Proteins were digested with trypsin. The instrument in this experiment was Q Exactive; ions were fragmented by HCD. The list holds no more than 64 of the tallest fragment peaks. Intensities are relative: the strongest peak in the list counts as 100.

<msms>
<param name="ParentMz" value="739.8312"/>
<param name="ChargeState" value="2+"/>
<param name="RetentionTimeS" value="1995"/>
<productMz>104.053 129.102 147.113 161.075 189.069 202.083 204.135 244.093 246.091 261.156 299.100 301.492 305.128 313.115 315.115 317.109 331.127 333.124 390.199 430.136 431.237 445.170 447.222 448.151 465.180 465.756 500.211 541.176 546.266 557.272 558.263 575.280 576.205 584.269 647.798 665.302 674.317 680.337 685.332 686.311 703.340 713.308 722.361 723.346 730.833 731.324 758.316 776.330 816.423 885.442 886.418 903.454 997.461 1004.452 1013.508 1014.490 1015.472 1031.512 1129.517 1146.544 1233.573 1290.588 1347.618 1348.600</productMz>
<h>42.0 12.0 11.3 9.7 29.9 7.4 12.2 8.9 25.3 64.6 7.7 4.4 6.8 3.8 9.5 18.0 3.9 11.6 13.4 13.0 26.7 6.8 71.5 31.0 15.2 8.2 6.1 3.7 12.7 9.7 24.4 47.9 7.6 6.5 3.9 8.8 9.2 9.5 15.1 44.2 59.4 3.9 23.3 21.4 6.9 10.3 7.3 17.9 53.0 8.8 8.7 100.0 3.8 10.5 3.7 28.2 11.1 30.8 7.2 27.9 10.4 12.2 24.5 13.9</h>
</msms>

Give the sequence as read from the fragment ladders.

Precursor m/z = 739.8312, charge = 2+, neutral mass = 1477.648 Da.

y fragments, read from the C-terminus, starting with one water and one proton (19.018):
y1 147.113: +128.095 = K
y2 204.135: +57.022 = G
y3 261.156: +57.021 = G
y4 390.199: +129.043 = E
y5 447.222: +57.023 = G
y6 575.280: +128.058 = Q
y7 703.340: +128.060 = Q
y8 816.423: +113.083 = L/I
y9 903.454: +87.031 = S
y10 1031.512: +128.058 = Q
y11 1146.544: +115.032 = D
y12 1233.573: +87.029 = S
y13 1290.588: +57.015 = G
y14 1347.618: +57.030 = G
Step from the final y ion to the whole peptide (MH+): 131.04 = M

b ladder, read from the N-terminal end, beginning with a proton (1.007):
b2 189.069: +188.062 = possibly G + M, or S + T (order not shown)
b3 246.091: +57.022 = G
b4 333.124: +87.033 = S
b5 448.151: +115.027 = D
b6 576.205: +128.054 = Q
b8 776.330: +200.125 = possibly L/I + S, or T + V (order not shown)

The matched sequence, MGGSDQSLQQGEGGK, has a theoretical mass of 1477.647 Da. Caveat: nothing in these steps tells L from I.

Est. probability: 99%
Interpreted peaks:
mz,ion
104.053,immonium M
129.102,y1-H2O
147.113,y1
161.075,a2
189.069,b2
202.083,int(GGS)
204.135,y2
244.093,int(DQ)
246.091,b3
261.156,y3
305.128,a4
313.115,int(SDQ-H2O)
315.115,b4-H2O
317.109,int(GGSD)
331.127,int(SDQ)
333.124,b4
390.199,y4
430.136,b5-H2O
447.222,y5
448.151,b5
557.272,y6-H2O
575.280,y6
576.205,b6
665.302,y14-H2O++
674.317,y14++
685.332,y7-H2O
686.311,y7-NH3
703.340,y7
730.833,prec-H2O++
731.324,prec-NH3++
758.316,b8-H2O
776.330,b8
816.423,y8
885.442,y9-H2O
903.454,y9
1013.508,y10-H2O
1014.490,y10-NH3
1031.512,y10
1129.517,y11-NH3
1146.544,y11
1233.573,y12
1290.588,y13
1347.618,y14